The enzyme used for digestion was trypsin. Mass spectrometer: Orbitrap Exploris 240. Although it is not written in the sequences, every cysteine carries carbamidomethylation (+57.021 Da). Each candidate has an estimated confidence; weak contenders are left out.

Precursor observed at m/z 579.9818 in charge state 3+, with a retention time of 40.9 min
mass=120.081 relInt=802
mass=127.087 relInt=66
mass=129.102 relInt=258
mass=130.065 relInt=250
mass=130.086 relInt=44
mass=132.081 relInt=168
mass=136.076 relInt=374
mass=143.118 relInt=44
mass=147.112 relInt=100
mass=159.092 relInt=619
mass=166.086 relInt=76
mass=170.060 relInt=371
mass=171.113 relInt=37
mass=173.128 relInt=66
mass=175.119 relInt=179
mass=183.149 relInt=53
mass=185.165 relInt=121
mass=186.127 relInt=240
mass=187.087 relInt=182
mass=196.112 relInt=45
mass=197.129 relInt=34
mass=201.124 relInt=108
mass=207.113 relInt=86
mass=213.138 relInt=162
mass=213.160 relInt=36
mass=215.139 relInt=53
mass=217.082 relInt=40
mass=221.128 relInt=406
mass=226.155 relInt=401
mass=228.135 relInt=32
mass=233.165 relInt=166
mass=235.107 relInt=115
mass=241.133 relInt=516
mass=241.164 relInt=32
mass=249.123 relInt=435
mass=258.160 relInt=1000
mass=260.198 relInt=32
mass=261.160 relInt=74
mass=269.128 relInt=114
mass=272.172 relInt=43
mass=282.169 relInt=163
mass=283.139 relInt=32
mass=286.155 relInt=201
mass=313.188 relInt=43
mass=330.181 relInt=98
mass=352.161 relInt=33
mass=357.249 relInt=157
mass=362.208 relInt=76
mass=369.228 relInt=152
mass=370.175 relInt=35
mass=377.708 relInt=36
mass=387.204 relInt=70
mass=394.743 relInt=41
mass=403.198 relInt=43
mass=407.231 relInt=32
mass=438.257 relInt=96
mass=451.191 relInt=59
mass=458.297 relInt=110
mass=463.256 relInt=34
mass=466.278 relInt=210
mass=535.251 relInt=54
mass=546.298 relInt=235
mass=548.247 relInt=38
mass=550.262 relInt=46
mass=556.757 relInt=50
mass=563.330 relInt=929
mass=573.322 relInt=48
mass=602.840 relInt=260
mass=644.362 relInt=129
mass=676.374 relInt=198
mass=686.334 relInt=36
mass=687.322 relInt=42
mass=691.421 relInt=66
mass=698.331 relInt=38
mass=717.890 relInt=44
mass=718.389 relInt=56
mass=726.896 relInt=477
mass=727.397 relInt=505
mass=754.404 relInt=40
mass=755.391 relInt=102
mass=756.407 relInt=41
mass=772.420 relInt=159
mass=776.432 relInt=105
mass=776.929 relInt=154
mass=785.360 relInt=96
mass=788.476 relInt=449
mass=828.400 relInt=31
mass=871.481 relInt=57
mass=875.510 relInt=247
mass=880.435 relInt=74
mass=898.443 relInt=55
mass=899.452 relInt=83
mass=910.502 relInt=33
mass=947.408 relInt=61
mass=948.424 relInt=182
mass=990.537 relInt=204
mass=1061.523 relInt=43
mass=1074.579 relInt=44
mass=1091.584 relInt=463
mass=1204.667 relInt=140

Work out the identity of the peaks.
120.081 is imm F | 159.092 is imm W | 173.128 is internal VT-CO | 175.119 is y1 | 197.129 is internal IT-H2O | 201.124 is internal VT | 215.139 is internal IT | 217.082 is internal TD | 221.128 is internal TF-CO | 226.155 is internal PK | 233.165 is internal FI-CO | 249.123 is internal TF | 258.160 is a2 | 261.160 is internal FI | 272.172 is y2 | 282.169 is y5++ | 286.155 is b2 | 313.188 is internal SPK | 362.208 is internal TFI | 369.228 is y3 | 387.204 is b3 | 394.743 is y7++ | 438.257 is y8++ | 463.256 is internal TFIT | 466.278 is y4 | 546.298 is y10++ | 563.330 is y5 | 602.840 is y11++ | 676.374 is y12++ | 691.421 is y6 | 717.890 is y13-H2O++ | 718.389 is y13-NH3++ | 726.896 is y13++ | 727.397 is y13++ isotope | 776.432 is y14++ | 776.929 is y14++ isotope | 788.476 is y7 | 875.510 is y8 | 990.537 is y9 | 1091.584 is y10 | 1204.667 is y11

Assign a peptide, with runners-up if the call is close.
WVTFITDSPKPPPPR - almost certain, 99%

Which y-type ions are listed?
y1, y2, y3, y4, y5, y6, y7, y8, y9, y10, y11, y12, y13 and y14.

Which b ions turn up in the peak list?
b2 and b3.

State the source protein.
Probable 6-phosphogluconolactonase (OLEA9_A114981, A0A8S0VNJ7), residues 204 to 218 (shared; other genes: 1).